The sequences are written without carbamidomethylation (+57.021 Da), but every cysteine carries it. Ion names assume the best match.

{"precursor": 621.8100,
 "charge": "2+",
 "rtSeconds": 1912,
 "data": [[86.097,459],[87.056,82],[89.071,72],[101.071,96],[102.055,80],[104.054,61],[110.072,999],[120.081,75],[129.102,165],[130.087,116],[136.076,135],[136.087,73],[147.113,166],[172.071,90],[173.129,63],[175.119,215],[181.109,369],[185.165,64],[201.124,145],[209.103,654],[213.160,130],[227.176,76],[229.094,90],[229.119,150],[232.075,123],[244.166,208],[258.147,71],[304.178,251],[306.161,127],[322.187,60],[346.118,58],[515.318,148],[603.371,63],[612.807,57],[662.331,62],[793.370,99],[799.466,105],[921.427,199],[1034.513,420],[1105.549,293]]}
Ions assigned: 175.119 y1 +R, 306.161 y2 +M, 662.331 y5 +LNE, 793.370 y6 +M, 921.427 y7 +Q, 1034.513 y8 +L, 1105.549 y9 +A, 209.103 b2 +HA, 322.187 b3 +L, 304.178 b3-H2O, 181.109 a2, 612.807 precursor-H2O++, 86.097 Imm-L/I, 87.056 Imm-N, 101.071 Imm-Q, 102.055 Imm-E, 104.054 Imm-M, 110.072 Imm-H
Ranking: {"HALQMLNEMR": 0.99}
Mods: none
Calculated mass: 1241.6009 Da
Error: +3.7 ppm
Share of listed intensity explained: 66%
Bonds covered: 7 of 9
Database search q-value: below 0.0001

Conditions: Protein digestion was performed with trypsin. Method used for fragmentation: HCD.